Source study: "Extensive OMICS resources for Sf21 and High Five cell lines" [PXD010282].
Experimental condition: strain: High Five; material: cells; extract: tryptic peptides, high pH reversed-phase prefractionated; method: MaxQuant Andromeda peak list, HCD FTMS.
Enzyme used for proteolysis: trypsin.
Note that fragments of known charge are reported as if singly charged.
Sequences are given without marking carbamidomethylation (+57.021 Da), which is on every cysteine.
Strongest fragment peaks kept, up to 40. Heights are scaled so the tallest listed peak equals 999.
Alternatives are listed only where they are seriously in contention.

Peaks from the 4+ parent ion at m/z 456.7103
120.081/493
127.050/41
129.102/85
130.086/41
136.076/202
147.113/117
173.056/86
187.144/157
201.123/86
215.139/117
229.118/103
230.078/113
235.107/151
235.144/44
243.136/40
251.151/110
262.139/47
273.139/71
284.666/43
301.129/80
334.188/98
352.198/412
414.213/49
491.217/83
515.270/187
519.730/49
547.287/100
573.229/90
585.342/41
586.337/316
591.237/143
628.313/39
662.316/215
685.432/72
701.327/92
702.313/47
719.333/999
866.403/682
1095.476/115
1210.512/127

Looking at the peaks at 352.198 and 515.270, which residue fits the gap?
Measured gap 163.072 versus residue mass 163.063: a match to tyrosine (Y).

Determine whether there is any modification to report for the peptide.
Yes, the following: deamidation on N12.

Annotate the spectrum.
147.113 y1 +K, 262.139 y2 +D, 547.287 y4 +RE, 662.316 y5 +N[Deamidated], 719.333 y6 +G, 866.403 y7 +F, 491.217 y8²⁺ +D, 519.730 y9²⁺ +G, 1095.476 y10 +G, 1210.512 y11 +D, 215.139 b2 +TI, 352.198 b3 +H, 515.270 b4 +Y, 129.102 y1-H2O, 130.086 y1-NH3, 701.327 y6-H2O, 702.313 y6-NH3, 334.188 b3-H2O, 187.144 a2, 173.056 DG internal, 230.078 DGG internal, 251.151 IH internal, 301.129 HY internal, 414.213 IHY internal, 120.081 Imm-F, 136.076 Imm-Y

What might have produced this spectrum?
TIHYVDGGDFGN[Deamidated]REDK [confident, 98%]